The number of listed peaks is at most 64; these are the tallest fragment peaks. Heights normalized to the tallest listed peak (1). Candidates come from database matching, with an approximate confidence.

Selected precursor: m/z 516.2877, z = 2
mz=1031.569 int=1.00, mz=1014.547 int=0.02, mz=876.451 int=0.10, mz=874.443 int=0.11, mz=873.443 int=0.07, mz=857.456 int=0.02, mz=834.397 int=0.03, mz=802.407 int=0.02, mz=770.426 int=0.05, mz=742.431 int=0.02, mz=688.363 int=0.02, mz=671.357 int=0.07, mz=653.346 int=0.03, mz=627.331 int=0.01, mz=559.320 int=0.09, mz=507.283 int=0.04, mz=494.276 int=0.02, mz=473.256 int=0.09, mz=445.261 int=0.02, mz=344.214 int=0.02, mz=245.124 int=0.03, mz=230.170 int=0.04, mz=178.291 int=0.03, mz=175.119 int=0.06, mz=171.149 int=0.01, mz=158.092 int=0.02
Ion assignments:
ion	m/z
y1-NH3	158.092
y1	175.119
cleaved tag	230.170
y2-NH3	245.124
b1	344.214
a2	445.261
b2	473.256
prec-H2O^2	507.283
y5	559.320
b4-H2O	653.346
b4	671.357
y6	688.363
a5	742.431
b5	770.426
b6	857.456
prec	1031.569
Ranking:
#1 [TMT6plex]-NEPTVSR (prob. 99%)
Modified residues: a TMT 6/10/11-plex tag on the N-terminus; Calculated mass: 1030.5610 Da; Explained intensity: 79%; Protein: E3 SUMO-protein ligase RanBP2 (Ranbp2, Q9ERU9); Organism: Mus musculus; Neutral mass: 1030.561 Da; Order taken from the database: P3-T4

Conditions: Species: Mus musculus. Liver lysed in SDS buffer with light IAA; reversible oxidations reduced with DTT and alkylated with heavy IAA; TCA precipitation, Lys-C/trypsin digestion, TMT labelling, high-pH reverse-phase fractionation, nano-LC-MS/MS on Orbitrap Fusion Lumos; MaxQuant. Sample conditions: strain: C57BL/6J background; material: liver; tmt channels: wild type and ob/ob mouse livers. Digestion protease: trypsin. Mass spectrometer used: Orbitrap Fusion Lumos. Where isotope peaks gave a fragment's charge, it was converted to its singly charged m/z.